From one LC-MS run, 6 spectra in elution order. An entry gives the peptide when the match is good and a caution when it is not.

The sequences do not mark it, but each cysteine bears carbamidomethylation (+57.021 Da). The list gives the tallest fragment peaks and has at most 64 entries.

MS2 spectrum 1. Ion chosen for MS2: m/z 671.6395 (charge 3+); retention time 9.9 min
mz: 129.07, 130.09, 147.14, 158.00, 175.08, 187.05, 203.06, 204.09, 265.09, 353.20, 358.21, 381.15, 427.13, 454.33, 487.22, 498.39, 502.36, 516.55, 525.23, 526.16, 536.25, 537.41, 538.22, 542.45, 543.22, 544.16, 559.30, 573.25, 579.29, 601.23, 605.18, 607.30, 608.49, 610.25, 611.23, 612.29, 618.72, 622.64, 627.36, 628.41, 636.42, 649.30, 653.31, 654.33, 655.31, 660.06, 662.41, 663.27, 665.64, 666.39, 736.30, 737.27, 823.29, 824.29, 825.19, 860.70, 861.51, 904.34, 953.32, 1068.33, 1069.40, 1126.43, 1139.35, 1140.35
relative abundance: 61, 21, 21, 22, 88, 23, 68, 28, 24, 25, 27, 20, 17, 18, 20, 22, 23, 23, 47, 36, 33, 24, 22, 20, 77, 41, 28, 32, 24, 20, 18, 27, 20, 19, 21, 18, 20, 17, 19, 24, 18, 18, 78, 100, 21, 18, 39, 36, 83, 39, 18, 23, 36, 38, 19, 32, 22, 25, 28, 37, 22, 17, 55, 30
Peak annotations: y1 at 147.14; y4 at 358.21; y6 at 559.30; y9 at 904.34; y12++ at 611.23; y17++ at 860.70; y1-H2O at 129.07; y2-NH3 at 187.05; y5-H2O at 454.33; a2 at 265.09; parent-H2O+++ at 665.64
Candidate sequences:
* EYGSLKDSTKDDN[Deamidated]SNPGGK (prob. 60%)
* EYGSLKDSTKDDNSN[Deamidated]PGGK (prob. 5%)

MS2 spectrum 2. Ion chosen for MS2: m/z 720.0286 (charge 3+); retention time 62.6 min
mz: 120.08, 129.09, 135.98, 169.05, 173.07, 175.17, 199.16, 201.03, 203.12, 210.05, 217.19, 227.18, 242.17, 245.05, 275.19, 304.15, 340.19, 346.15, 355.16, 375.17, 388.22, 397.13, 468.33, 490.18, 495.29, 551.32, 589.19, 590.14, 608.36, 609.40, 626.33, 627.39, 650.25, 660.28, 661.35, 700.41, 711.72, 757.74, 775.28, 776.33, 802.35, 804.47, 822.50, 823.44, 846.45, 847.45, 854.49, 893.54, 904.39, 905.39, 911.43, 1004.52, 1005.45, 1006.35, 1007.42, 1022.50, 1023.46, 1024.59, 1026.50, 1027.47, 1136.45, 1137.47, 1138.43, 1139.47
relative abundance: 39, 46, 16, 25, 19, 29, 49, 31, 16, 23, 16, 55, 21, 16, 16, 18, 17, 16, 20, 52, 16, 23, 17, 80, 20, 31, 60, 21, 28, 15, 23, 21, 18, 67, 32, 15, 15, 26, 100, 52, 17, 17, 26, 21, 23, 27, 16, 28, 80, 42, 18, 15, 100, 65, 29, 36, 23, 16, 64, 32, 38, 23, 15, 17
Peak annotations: y1 at 175.17; y2 at 304.15; y3 at 375.17; y4 at 490.18; y5 at 589.19; y6 at 660.28; y7 at 775.28; y7++ at 388.22; y8 at 904.39; y9 at 1005.45; y10 at 1136.45; b2 at 227.18; b3 at 340.19; b4 at 468.33; b6 at 626.33; b8 at 822.50; b9 at 893.54; b10 at 1022.50; b6-H2O at 608.36; b8-H2O at 804.47; b10-H2O at 1004.52; a2 at 199.16; y5 M+1 at 590.14; y6 M+1 at 661.35; y7 M+1 at 776.33; y8 M+1 at 905.39; y9 M+1 at 1006.35; b10 M+1 at 1023.46; y10 M+1 at 1137.47
Candidate sequences:
* ILLQGTPVAQ[Deamidated]MTEDAVDAER (prob. 90%)
Species: Homo sapiens

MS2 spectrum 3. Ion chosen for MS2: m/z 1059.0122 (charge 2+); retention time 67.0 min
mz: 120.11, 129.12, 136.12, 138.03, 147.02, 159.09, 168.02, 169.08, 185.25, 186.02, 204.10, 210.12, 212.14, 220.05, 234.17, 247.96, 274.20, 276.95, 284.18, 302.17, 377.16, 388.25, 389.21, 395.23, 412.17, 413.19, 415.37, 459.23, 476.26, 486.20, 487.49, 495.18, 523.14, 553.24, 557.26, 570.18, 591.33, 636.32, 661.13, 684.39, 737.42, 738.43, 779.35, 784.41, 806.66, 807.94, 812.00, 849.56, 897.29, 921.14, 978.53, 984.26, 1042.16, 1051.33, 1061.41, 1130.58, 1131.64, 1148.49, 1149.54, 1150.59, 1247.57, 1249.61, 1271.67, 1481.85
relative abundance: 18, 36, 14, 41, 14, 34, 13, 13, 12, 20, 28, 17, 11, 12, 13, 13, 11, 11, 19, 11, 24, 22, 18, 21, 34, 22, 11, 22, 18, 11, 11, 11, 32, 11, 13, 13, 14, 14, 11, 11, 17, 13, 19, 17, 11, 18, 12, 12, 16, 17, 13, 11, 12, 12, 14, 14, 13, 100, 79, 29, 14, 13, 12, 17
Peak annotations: y1 at 147.02; y2 at 234.17; y7 at 737.42; y9 at 1051.33; y10 at 1148.49; y11 at 1247.57; y13 at 1481.85; b2 at 247.96; b3 at 395.23; b4 at 523.14; b5 at 636.32; y1-H2O at 129.12; y10-H2O at 1130.58; b3-H2O at 377.16; a2 at 220.05; a4 at 495.18; immonium F at 120.11; immonium Y at 136.12; immonium W at 159.09; y10 M+1 at 1149.54
Candidate sequences:
* CSFQIYAVPWQGTMTLSK (prob. 99%)
Species: Homo sapiens

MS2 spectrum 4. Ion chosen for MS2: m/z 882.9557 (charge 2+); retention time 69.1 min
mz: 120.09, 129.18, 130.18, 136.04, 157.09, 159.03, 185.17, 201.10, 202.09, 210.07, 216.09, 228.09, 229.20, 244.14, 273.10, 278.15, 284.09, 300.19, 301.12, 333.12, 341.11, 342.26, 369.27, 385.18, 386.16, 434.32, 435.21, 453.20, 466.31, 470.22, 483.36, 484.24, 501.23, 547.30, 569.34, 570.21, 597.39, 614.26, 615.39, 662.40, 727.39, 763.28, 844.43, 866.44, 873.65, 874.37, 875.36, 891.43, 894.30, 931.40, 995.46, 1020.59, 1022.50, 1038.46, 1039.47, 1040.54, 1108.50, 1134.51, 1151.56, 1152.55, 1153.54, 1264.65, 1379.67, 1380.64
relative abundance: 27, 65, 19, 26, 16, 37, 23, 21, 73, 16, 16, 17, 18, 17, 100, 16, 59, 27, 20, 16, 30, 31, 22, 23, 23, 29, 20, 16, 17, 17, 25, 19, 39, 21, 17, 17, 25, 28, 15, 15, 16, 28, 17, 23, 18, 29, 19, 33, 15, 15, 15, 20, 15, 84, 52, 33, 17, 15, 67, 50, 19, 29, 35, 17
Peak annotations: y3 at 333.12; y4 at 434.32; y5 at 547.30; y6 at 662.40; y7 at 763.28; y8 at 891.43; y9 at 1038.46; y10 at 1151.56; y11 at 1264.65; y12 at 1379.67; b2 at 202.09; b3 at 273.10; b4 at 386.16; b5 at 501.23; b6 at 614.26; b7 at 727.39; y10-NH3 at 1134.51; b4-NH3 at 369.27; b6-NH3 at 597.39; immonium F at 120.09; b6 M+1 at 615.39; y9 M+1 at 1039.47; y10 M+1 at 1152.55; y12 M+1 at 1380.64
Candidate sequences:
* SNALDIIFQTDLTGQ[Deamidated]K (prob. 98%)
Species: Homo sapiens

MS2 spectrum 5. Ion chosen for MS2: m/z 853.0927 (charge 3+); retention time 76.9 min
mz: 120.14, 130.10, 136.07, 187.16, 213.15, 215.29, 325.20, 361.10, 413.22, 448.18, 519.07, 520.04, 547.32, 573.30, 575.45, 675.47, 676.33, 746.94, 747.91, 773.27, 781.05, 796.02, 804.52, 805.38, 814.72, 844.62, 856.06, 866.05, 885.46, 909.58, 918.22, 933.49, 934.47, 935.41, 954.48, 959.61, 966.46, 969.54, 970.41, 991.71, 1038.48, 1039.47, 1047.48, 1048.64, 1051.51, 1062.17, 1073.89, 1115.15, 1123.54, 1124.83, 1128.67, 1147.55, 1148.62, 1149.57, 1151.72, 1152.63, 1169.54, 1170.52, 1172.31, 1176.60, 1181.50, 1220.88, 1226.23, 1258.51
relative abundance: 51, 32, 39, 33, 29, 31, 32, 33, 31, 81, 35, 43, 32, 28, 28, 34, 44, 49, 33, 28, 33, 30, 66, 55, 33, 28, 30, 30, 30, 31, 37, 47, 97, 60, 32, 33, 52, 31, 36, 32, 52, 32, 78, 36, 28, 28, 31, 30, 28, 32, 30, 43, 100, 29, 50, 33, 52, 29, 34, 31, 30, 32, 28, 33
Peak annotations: y3 at 361.10; y4 at 448.18; y5 at 547.32; y6 at 675.47; y7 at 804.52; y8 at 933.49; y10 at 1147.55; b8 at 969.54; b10 at 1169.54; immonium F at 120.14; b10 M+1 at 1170.52
Candidate sequences:
* Q[Deamidated]ALNEHFQSILQTLEEQVSGER (prob. 60%)
* QALNEHFQ[Deamidated]SILQTLEEQVSGER (prob. 15%)
* QALN[Deamidated]EHFQSILQTLEEQVSGER (prob. 10%)
Species: Homo sapiens

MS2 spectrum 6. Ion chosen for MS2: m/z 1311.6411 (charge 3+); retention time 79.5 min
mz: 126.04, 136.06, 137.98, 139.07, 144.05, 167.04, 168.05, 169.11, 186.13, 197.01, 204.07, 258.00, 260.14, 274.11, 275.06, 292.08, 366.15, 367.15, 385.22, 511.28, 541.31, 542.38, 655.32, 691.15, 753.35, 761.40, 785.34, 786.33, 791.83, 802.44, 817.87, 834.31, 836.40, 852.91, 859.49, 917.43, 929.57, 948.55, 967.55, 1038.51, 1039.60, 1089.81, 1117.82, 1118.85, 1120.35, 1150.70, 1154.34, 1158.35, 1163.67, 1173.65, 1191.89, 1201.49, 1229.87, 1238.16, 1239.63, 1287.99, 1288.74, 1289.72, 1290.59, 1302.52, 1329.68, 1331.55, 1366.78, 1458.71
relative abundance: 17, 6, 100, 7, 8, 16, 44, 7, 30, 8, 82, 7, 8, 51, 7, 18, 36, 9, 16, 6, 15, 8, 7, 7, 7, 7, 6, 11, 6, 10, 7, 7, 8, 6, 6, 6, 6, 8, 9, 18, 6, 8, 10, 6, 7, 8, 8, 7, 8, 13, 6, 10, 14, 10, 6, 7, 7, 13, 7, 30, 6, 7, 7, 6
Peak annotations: y2 at 260.14; y5 at 541.31; y6 at 655.32; y10 at 1117.82; y12 at 1289.72; y23++ at 1302.52; b3 at 186.13; b8 at 753.35; b10 at 967.55; b11 at 1038.51; b12 at 1201.49; b13 at 1329.68; b14 at 1458.71; b15++ at 786.33; y8-H2O at 929.57; b3-H2O at 168.05; b5-NH3 at 385.22; b9-H2O at 836.40; a12 at 1173.65; immonium Y at 136.06; b11 M+1 at 1039.60; y10 M+1 at 1118.85; y12 M+1 at 1290.59
Candidate sequences:
* GGASEHITTLAYQELPTADLMQEWGDAVQ[Deamidated]YNPAIIK as its M+1 isotope (prob. 70%)
* GGASEHITTLAYQELPTADLMQ[Deamidated]EWGDAVQYNPAIIK as its M+1 isotope (prob. 10%)
Species: Homo sapiens

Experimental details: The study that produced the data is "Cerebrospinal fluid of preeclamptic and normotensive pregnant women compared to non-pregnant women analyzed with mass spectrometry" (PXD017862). The biological source of the sample is Homo sapiens. Sample details: material: cerebrospinal fluid; clinical group: non-pregnant. The proteins had been digested by trypsin. These are HCD spectra acquired on Orbitrap Fusion Lumos. Fragment masses are of low resolution, good to about 0.5 m/z.